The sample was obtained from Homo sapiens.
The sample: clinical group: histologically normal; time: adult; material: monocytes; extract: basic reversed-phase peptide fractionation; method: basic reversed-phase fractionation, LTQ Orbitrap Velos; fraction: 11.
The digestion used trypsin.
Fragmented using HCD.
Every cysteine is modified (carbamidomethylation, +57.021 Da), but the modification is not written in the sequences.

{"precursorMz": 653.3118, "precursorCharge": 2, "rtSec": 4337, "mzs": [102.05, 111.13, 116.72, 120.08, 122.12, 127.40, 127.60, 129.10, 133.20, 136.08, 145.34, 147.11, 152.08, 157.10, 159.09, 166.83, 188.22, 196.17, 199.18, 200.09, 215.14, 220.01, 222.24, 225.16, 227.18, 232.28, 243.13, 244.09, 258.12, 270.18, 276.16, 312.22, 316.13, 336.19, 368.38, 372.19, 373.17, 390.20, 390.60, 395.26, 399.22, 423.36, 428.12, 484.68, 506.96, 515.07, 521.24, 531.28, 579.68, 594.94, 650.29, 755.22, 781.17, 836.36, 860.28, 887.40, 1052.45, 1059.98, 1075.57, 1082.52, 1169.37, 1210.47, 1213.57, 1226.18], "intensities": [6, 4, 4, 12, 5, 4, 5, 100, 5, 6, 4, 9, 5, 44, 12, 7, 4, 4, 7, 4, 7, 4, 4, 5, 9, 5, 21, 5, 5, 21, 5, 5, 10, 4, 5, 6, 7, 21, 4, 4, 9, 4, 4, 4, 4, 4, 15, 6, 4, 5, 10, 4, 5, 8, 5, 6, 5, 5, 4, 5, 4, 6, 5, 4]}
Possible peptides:
1. [+43.0058]-ILEAWEMNEK	99%
Elemental formula: C57H88N14O19S
Mass error: +1.5 ppm
Intensity explained: 59%
From protein: Serine/threonine-protein phosphatase 6 regulatory subunit 3 (PPP6R3, Q5H9R7)
Residues: 437-446
Protein's organism: Homo sapiens
Measured neutral mass: 1304.609 Da
Stretches of unproven order: none
Identified fragments:
147.11	y1
276.16	y2
390.20	y3
521.24	y4
650.29	y5
836.36	y6
157.10	b1
270.18	b2
399.22	b3
372.19	y3-H2O
373.17	y3-NH3
129.10	a1
215.14	internal LE-CO
243.13	internal LE
244.09	internal NE
258.12	internal AW
316.13	internal WE
102.05	Imm-E
159.09	Imm-W